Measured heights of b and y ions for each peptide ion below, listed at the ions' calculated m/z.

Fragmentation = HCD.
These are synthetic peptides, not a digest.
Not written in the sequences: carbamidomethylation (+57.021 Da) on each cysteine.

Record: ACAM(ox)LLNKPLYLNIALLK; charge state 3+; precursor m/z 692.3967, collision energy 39
147.113 63 y1+
232.075 100 b2+
260.197 57 y2+
303.112 62 b3+
373.281 29 y3+
444.318 40 y4+
450.148 30 b4+
557.402 19 y5+
563.232 12 b5+
579.368 6 y10++
671.445 32 y6+
676.316 6 b6+
784.529 27 y7+
790.359 5 b7+
918.454 4 b8+
947.592 33 y8+
1060.677 11 y9+
1128.590 3 b10+
1157.729 67 y10+
1285.824 4 y11+
1399.867 8 y12+

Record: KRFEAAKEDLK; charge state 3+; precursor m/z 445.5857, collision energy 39
147.113 100 y1+
260.197 46 y2+
285.203 6 b2+
352.198 4 b6++
352.203 4 y6++
375.224 8 y3+
416.245 8 b7++
480.767 10 b8++
504.266 17 y4+
538.280 29 b9++
561.314 17 b4+
632.352 32 b5+
632.361 32 y5+
703.389 48 b6+
703.398 48 y6+
831.484 7 b7+

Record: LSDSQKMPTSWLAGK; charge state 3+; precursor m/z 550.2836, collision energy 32
147.113 8 y1+
201.123 30 b2+
204.134 20 y2+
275.171 28 y3+
316.150 4 b3+
388.255 16 y4+
403.182 1 b4+
430.237 14 y8++
444.218 1 b8++
531.241 6 b5+
559.805 5 y10++
574.335 11 y5+
623.834 1 y11++
659.336 7 b6+
661.367 25 y6+
667.350 14 y12++
724.864 33 y13++
762.414 16 y7+
768.380 62 y14++
790.376 13 b7+
859.467 100 y8+
990.508 31 y9+
1118.603 11 y10+
1261.588 2 b11+

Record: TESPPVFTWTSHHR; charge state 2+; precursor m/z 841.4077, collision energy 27
175.119 7 y1+
231.098 7 b2+
312.178 6 y2+
318.130 3 b3+
611.304 2 b6+
634.320 7 y10++
637.316 6 y5+
682.847 100 y11++
726.363 40 y12++
758.372 4 b7+
823.396 18 y6+
924.443 13 y7+
1071.512 15 y8+
1267.633 14 y10+
1364.686 3 y11+

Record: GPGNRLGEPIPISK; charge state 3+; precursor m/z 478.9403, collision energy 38
147.113 16 y1+
155.081 15 b2+
212.103 2 b3+
222.644 8 y4++
234.145 87 y2+
241.627 1 b5++
326.146 1 b4+
326.680 1 b7++
327.713 3 y6++
347.229 11 y3+
391.201 5 b8++
439.728 13 b9++
444.282 100 y4+
482.247 6 b5+
496.270 1 b10++
557.366 4 y5+
595.331 4 b6+
612.359 2 y11++
640.870 12 y12++
652.353 6 b7+
654.419 9 y6+
689.396 1 y13++
781.395 27 b8+
840.483 1 y8+
878.448 2 b9+
953.567 1 y9+
991.532 3 b10+

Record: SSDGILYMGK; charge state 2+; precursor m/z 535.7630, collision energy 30
147.113 14 y1+
175.071 51 b2+
204.134 38 y2+
290.098 7 b3+
335.175 51 y3+
347.120 21 b4+
460.204 8 b5+
492.247 1 y9++
498.238 60 y4+
573.288 3 b6+
611.322 100 y5+
724.406 16 y6+
736.351 1 b7+
781.428 57 y7+
896.455 78 y8+
983.487 10 y9+